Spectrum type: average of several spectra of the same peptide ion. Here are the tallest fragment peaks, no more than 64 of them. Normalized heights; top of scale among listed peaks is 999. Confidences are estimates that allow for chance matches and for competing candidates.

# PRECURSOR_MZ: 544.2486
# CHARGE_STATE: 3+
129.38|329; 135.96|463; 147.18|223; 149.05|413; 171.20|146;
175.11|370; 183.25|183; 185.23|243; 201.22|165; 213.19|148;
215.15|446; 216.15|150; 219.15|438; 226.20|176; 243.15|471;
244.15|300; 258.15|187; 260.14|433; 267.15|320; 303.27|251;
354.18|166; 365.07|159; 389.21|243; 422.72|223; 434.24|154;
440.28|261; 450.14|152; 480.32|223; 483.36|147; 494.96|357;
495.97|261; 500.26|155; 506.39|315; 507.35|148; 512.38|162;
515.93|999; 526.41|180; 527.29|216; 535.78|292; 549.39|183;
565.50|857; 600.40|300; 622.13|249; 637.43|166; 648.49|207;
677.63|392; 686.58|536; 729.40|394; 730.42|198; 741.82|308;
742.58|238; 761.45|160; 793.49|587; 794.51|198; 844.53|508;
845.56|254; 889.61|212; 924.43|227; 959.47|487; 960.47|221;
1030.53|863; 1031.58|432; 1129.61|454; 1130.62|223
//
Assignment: MQEIVADDEC(+57.02)HKR
Confidence in the match: 99%
Modifications: carbamidomethylation on C10
Formula: C65H107N21O24S2
Monoisotopic mass: 1629.7239 Da
Intensity explained: 48%
Bond coverage: 11 of 12
Fragment ions: y1 175.11; y2 303.27; y3 440.28; y4 600.40; y5 729.40; y6 844.53; y6++ 422.72; y7 959.47; y7++ 480.32; y8 1030.53; y8++ 515.93; y9 1129.61; y9++ 565.50; y10++ 622.13; y11++ 686.58; b2 260.14; b3 389.21; b2-NH3 243.15; y5 iso1 730.42; y6 iso1 845.56; y7 iso1 960.47; y8 iso1 1031.58; y9 iso1 1130.62

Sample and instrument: The material is from Zea mays. Fragmentation: HCD. Expect fragment mass errors of up to 0.5 m/z.